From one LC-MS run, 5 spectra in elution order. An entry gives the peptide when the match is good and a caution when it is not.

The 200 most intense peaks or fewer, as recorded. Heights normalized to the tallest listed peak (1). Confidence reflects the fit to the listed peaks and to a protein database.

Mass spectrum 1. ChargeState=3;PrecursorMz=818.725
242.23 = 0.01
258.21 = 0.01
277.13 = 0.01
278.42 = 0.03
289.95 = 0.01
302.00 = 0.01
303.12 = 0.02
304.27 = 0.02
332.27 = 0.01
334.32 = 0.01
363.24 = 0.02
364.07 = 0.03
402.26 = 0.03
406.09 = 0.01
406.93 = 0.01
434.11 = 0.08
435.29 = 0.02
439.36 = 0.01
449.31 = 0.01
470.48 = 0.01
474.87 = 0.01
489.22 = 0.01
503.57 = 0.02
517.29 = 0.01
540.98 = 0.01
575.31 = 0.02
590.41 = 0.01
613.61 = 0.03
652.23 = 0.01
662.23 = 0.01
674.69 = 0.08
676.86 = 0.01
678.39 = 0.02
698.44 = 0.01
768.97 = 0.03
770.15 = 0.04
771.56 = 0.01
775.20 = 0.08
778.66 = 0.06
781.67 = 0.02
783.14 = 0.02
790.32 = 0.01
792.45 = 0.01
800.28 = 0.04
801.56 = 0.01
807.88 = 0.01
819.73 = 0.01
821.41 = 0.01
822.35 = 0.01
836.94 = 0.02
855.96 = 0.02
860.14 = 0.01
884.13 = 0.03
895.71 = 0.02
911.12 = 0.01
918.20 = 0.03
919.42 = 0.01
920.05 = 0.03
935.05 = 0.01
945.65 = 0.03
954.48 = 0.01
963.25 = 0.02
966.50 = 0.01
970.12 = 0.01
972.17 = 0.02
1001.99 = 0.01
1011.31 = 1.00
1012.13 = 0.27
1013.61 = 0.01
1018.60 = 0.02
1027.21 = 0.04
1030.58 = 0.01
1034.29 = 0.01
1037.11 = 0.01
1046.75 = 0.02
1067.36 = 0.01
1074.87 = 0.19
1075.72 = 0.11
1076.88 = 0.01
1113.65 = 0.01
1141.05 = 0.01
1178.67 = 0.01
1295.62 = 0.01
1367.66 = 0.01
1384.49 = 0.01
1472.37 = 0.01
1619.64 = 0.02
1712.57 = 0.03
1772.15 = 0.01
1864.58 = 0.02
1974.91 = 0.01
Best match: MC[+71.0371]GAPSATQPATAETQHIADQVR
Assignment confidence: very likely, 90%
Other candidates: none close
What each peak is: 363.24 = b3 | 402.26 = y3 | 434.11 = b4 | 435.29 = b4 M+1 | 674.69 = y19+++ | 768.97 = y14++ | 775.20 = y22+++ | 918.20 = b9 | 1011.31 = y19++ | 1027.21 = b20++ | 1074.87 = y21++

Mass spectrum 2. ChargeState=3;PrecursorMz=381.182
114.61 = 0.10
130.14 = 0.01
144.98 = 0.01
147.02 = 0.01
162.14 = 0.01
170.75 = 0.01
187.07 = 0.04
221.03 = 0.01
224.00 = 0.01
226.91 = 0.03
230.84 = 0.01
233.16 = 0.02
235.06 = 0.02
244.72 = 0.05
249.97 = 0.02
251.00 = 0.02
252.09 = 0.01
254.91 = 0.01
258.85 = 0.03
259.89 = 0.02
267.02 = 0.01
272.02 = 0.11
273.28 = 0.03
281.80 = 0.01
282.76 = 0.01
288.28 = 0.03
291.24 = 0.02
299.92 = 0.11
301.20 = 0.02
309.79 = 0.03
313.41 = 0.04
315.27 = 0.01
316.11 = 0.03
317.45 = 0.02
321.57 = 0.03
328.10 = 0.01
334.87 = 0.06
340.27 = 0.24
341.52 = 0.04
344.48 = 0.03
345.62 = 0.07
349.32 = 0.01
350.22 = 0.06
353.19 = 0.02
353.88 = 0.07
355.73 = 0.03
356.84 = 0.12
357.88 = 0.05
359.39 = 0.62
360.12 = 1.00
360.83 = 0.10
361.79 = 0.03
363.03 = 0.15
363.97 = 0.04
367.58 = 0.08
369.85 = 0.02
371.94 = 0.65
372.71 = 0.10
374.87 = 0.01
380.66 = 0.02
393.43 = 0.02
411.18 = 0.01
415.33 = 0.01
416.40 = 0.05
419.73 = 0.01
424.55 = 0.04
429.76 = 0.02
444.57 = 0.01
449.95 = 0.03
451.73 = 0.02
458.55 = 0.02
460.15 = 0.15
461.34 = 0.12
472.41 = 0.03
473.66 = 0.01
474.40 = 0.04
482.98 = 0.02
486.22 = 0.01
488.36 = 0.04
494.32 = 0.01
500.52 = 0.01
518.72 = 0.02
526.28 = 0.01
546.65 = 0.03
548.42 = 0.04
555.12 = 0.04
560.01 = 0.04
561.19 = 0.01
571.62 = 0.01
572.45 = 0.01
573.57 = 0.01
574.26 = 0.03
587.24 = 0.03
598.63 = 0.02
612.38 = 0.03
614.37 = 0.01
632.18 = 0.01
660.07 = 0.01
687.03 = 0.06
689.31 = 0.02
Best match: not identified

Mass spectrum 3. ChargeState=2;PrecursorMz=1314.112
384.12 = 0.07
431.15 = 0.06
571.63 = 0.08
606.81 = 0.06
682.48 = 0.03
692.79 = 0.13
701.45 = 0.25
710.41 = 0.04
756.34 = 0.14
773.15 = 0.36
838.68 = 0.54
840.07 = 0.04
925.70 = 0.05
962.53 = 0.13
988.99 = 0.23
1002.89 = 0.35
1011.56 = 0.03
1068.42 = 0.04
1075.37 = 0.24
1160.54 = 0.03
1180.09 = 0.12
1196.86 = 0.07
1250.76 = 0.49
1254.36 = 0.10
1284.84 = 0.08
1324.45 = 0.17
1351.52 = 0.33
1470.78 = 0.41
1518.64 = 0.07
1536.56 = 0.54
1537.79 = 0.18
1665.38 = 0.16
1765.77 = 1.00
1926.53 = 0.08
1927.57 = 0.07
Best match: [+42.0106]-MMC[+71.0371]GAPSATQPATAETQHIADQVR
Assignment confidence: very likely, 90%
Other candidates: none close
What each peak is: 384.12 = y3-H2O | 701.45 = y6 | 773.15 = b7-H2O | 838.68 = y7 | 962.53 = y18++ | 1075.37 = y21++ | 1160.54 = a11 | 1196.86 = y10 | 1518.64 = y14-H2O | 1536.56 = y14 | 1765.77 = y16

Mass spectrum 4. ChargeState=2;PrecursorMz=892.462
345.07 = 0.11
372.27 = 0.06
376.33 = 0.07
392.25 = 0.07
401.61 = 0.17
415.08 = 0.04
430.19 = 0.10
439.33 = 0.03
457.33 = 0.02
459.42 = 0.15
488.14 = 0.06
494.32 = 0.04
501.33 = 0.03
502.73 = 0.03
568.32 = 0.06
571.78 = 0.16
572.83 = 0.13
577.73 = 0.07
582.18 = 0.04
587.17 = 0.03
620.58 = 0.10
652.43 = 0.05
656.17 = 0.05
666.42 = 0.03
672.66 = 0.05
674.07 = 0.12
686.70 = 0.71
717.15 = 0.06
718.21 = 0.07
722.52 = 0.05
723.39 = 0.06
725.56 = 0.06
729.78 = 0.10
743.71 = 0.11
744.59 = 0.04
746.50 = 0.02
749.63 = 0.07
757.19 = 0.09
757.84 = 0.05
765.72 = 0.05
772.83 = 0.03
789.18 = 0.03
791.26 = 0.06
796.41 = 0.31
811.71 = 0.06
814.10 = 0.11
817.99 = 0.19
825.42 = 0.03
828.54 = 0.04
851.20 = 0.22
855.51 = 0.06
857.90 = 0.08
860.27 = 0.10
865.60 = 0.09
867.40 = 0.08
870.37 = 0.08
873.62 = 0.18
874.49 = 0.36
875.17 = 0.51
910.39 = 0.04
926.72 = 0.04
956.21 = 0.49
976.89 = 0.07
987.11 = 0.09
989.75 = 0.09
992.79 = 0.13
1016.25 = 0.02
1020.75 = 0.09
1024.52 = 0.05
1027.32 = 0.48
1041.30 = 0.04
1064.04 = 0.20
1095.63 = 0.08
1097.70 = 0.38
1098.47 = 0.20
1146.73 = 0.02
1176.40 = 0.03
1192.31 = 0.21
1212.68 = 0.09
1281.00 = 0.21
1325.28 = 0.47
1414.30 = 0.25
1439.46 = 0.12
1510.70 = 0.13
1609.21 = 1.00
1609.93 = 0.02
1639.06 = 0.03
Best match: C[+71.0371]NAVINEDPNNKLIR
Assignment confidence: long shot, 35%
Other candidates: another sequence or form, likely, 65%
What each peak is: 401.61 = y3 | 459.42 = b4 | 686.70 = b6 | 796.41 = y14-H2O++ or b14-H2O++ | 1027.32 = b9 | 1212.68 = y10

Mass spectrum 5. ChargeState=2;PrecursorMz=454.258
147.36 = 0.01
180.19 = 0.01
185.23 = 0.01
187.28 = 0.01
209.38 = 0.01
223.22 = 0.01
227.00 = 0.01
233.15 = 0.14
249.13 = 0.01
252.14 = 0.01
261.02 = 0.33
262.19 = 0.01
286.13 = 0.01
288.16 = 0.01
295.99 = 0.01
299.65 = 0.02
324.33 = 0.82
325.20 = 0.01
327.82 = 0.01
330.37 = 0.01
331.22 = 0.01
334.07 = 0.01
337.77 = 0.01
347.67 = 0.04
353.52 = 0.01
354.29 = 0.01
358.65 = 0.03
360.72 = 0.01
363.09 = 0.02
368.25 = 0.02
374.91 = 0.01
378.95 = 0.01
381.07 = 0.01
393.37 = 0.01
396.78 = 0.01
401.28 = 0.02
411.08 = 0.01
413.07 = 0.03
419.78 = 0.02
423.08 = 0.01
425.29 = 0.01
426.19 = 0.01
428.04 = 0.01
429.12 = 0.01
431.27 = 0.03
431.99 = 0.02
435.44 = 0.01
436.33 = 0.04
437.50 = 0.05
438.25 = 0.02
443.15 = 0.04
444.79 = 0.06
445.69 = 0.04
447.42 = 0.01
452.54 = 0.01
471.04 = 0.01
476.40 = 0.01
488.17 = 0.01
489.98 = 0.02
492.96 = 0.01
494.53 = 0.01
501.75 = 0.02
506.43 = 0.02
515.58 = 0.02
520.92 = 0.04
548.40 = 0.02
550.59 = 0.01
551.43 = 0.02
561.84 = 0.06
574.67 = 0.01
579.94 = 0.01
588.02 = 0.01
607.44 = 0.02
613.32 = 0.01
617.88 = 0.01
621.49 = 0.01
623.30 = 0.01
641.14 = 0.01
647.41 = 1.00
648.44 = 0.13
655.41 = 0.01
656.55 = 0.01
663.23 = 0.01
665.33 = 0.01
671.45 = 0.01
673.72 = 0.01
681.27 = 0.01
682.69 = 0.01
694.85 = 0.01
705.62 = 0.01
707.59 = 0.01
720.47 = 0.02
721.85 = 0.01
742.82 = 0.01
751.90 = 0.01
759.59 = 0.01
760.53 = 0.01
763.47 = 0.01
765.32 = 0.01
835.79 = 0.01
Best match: FIVC[+71.0371]LNK
Assignment confidence: long shot, 30%
Other candidates: FLPLFDR, long shot, 15%; another sequence or form, toss-up, 55%
The fragments do not clearly separate these candidates.
What each peak is, assuming the first: 233.15 = a2 | 261.02 = y2 or b2 | 324.33 = y5++ | 647.41 = y5 | 648.44 = y5 M+1

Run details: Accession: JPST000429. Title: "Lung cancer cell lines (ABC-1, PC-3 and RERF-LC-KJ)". Species: Homo sapiens. Experimental condition: strain: ABC-1; material: cells; health: lung adenocarcinoma. Digestion enzyme: trypsin. Acquisition: CID on LTQ Orbitrap. Fragment tolerance: 0.5 m/z.